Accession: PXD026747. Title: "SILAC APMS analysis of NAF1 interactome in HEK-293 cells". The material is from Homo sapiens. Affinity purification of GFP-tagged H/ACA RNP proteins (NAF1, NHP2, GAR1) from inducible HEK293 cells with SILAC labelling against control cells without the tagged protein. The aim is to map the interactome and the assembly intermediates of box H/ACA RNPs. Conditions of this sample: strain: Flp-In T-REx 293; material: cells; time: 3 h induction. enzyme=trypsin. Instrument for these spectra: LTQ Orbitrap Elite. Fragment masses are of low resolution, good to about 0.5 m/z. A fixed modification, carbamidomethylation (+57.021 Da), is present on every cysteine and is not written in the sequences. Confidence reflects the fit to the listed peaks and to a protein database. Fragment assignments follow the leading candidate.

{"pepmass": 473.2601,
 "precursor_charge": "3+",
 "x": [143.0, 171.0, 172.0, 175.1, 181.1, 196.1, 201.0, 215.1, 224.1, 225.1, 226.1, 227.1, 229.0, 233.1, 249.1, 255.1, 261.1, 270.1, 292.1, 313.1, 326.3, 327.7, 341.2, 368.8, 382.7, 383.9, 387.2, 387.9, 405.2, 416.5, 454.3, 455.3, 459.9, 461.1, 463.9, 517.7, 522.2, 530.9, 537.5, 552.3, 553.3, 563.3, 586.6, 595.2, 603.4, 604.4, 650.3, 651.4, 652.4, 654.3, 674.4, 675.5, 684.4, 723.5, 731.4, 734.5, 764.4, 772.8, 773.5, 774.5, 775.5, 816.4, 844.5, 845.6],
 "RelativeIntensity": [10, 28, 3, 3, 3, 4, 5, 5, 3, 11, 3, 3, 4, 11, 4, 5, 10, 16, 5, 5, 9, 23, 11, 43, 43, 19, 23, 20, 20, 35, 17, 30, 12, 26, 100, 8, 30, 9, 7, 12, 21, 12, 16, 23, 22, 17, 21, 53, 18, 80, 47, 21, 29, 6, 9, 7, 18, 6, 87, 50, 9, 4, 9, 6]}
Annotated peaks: no ion series assigned
Sequence: no peptide assigned